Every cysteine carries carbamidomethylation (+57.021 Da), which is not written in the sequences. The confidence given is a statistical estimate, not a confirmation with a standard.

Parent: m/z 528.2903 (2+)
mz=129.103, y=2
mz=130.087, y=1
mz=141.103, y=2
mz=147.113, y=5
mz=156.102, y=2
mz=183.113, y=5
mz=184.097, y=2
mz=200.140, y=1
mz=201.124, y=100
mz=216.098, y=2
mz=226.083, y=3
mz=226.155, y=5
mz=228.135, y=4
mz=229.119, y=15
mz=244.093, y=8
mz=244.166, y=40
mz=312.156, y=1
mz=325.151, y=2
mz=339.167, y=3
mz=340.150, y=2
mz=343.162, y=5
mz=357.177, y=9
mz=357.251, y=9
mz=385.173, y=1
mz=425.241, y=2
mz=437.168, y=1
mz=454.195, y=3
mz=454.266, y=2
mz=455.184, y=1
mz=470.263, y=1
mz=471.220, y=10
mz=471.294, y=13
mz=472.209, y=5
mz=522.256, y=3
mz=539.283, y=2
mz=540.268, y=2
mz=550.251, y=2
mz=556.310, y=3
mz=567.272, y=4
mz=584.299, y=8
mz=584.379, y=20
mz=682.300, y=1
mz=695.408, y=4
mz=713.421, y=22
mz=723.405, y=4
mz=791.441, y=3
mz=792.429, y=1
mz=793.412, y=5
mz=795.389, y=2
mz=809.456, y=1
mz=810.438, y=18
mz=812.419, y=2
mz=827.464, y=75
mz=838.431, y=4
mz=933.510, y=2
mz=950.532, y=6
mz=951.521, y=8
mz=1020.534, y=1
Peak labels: {"y1": 147.113, "y2": 244.166, "y3": 357.251, "y4": 471.294, "y5": 584.379, "y6": 713.421, "y7": 827.464, "b2": 229.119, "b3": 343.162, "b4": 472.209, "b7": 812.419, "y1-H2O": 129.103, "y1-NH3": 130.087, "y2-H2O": 226.155, "y4-NH3": 454.266, "y6-H2O": 695.408, "y7-H2O": 809.456, "y7-NH3": 810.438, "b3-H2O": 325.151, "b4-H2O": 454.195, "b4-NH3": 455.184, "b6-NH3": 682.300, "b7-NH3": 795.389, "a2": 201.124, "LN-CO internal": 200.140, "NE-CO internal": 216.098, "NE-H2O internal": 226.083, "LN internal": 228.135, "NE internal": 244.093, "LNE-H2O internal": 339.167, "LNE internal": 357.177, "LNEL internal": 470.263, "NELN internal": 471.220}
Candidate sequences: {"DLNELNLPK": 0.99}
Mods: none
Formula: C46H78N12O16
Precursor error: +0.2 ppm
Order not shown by the fragments: D1-L2

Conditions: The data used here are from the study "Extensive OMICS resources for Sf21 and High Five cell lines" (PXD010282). Species listed for the study: Spodoptera frugiperda and Trichoplusia ni. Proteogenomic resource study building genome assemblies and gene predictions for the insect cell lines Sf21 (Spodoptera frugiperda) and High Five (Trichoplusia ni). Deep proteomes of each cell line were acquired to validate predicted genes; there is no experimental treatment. Experimental condition: strain: High Five; material: cells; extract: tryptic peptides, high pH reversed-phase prefractionated; method: MaxQuant Andromeda peak list, HCD FTMS. Enzyme used for proteolysis: trypsin. Note that fragments of known charge are reported as if singly charged.